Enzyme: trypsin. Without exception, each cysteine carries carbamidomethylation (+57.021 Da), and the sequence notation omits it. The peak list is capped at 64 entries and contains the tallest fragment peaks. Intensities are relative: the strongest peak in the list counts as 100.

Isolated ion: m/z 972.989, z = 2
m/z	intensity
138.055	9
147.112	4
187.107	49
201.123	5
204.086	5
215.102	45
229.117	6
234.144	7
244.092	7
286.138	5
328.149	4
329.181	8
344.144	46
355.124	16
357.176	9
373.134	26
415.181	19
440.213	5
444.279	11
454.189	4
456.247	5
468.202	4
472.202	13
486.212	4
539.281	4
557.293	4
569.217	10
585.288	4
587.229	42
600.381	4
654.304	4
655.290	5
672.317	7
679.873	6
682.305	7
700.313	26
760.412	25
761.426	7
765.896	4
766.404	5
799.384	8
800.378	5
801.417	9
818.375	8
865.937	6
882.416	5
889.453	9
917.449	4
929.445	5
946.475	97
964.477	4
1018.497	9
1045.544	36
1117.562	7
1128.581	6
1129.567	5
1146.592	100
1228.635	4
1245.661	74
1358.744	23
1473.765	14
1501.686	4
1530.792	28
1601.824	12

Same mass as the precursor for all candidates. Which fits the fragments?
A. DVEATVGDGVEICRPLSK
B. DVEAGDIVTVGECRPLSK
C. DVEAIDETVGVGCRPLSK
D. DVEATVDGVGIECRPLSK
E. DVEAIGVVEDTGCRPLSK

Candidate B. Matches among the b and y ions: 15 for A, 26 for B, 14 for C, 15 for D and 15 for E.

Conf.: 99%
Fragment matches:
| m/z | ion |
|---|---|
| 1146.592 | y10 |
| 946.475 | y8 |
| 1245.661 | y11 |
| 187.107 | a2 |
| 344.144 | b3 |
| 215.102 | b2 |
| 587.229 | b6 |
| 1045.544 | y9 |
| 1530.792 | y14 |
| 373.134 | internal-EAGD |
| 700.313 | b7 |
| 760.412 | y6 |
| 1358.744 | y12 |
| 415.181 | b4 |
| 1473.765 | y13 |
| 472.202 | b5 |
| 1601.824 | y15 |
| 444.279 | y4 |
| 569.217 | b6-H2O |
| 889.453 | y7 |
| 801.417 | y15^2 |
| 357.176 | internal-VEAG |
| 799.384 | b8 |
| 234.144 | y2 |
| 672.317 | a7 |
| 244.092 | internal-AGD |
| 682.305 | b7-H2O |
| 865.937 | y16^2 |
| 229.117 | internal-VE |
| 1128.581 | y10-H2O |
| 679.873 | y12^2 |
| 882.416 | b9-H2O |
| 201.123 | internal-VT |
| 1129.567 | y10-NH3 |
| 286.138 | internal-GDI |
| 929.445 | y8-NH3 |
| 766.404 | y14^2 13C |
| 765.896 | y14^2 |
| 147.112 | y1 |
| 454.189 | b5-H2O |
| 1228.635 | y11-NH3 |
| 600.381 | y5 |
| 1501.686 | b14 |
| 964.477 | precursor-NH3^2 |